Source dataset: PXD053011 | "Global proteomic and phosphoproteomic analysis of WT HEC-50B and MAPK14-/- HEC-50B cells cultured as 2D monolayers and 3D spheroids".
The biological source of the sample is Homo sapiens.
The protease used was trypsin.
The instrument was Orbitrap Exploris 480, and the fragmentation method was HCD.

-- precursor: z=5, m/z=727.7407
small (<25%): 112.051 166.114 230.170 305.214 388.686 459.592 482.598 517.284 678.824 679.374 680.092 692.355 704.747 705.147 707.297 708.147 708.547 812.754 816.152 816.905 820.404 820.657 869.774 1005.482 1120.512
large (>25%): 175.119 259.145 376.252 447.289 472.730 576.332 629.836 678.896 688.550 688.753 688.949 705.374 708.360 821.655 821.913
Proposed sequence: (tmtpro)-AAEEQGDDQDS(ph)EK(tmtpro)S(ph)K(tmtpro)PAGSDGERR
ID confidence: probable
PTMs: a TMTpro tag on the N-terminus, phosphorylation on S11, a TMTpro tag on K13, phosphorylation on S14 and a TMTpro tag on K15 | Matched intensity: 48% | Bond coverage: 12 of 23 | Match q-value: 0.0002 | From protein: Heterogeneous nuclear ribonucleoprotein U-like protein 2 (HNRNPUL2, Q1KMD3) | Taxon: Homo sapiens | Neutral mass: 3633.667 Da | Order taken from the database: Q5-D7, Q9-S14, P16-A17, G18-D20, G21-E22
Labelled peaks: 166.114 = y(2)++; 175.119 = y(1); 259.145 = y(4)++; 305.214 = cleaved tag; 376.252 = b(1); 388.686 = y(7)++; 447.289 = b(2); 459.592 = y(10)+++; 472.730 = y(9)++; 517.284 = y(4); 576.332 = b(3); 705.374 = b(4); 708.147 = p-H3PO4^5; 1005.482 = b(7); 1120.512 = b(8)